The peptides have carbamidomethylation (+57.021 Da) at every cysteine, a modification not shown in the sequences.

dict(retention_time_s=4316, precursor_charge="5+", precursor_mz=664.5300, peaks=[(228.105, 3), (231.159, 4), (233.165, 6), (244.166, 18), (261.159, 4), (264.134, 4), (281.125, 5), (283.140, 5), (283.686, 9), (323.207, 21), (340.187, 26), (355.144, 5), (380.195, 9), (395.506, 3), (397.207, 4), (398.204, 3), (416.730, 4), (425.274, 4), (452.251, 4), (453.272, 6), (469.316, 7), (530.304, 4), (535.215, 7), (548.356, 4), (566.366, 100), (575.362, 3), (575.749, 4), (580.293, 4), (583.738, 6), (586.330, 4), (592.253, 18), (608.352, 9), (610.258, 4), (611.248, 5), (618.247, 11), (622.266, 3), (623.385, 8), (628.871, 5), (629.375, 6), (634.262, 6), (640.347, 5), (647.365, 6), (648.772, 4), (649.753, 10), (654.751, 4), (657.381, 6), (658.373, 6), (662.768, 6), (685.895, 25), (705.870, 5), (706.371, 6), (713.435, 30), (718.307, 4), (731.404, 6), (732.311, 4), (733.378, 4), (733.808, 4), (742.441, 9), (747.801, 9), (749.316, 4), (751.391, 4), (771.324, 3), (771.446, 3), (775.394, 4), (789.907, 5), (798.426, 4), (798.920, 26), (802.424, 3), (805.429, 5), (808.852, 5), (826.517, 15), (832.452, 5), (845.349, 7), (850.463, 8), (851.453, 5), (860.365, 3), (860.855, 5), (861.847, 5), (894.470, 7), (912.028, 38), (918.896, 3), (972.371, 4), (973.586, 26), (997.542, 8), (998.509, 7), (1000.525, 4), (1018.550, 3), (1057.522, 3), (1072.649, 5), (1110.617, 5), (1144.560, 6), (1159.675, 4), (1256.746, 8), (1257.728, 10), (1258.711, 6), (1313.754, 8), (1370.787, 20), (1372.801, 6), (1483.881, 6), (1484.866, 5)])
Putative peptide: SCDTPPPCPRCPAPELLGGPSVFLFPPKPK (strong)
Matched intensity: 52%
Bond coverage: 14 of 29
Measured neutral mass: 3317.614 Da
Residues the ladder does not order: S1-A13, P14-E15, P27-K28, P29-K30
Interpreted peaks:
566.366,y5
912.028,y17^2
713.435,y6
340.187,PEL internal
973.586,y8
685.895,y13^2
323.207,PPK internal
1370.787,y13
244.166,y2
826.517,y7
742.441,y14^2
608.352,y17^3
283.686,y5^2
1313.754,y12
1256.746,y11
469.316,y4
453.272,PELL internal
233.165,FL-28 internal
629.375,y11^2 13C
657.381,y12^2
1483.881,y14
355.144,PPC internal
861.847,b15^2
628.871,y11^2
1072.649,y9
575.749,b10-18^2
261.159,FL internal
1159.675,y10

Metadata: Taxon: Homo sapiens. Conditions of this sample: material: serum antibodies; clinical group: pemphigus; extract: desmoglein affinity-purified (bound) fraction; method: LC-MS/MS, Q Exactive Plus. Digestion was done with trypsin. Fragmentation mode: HCD.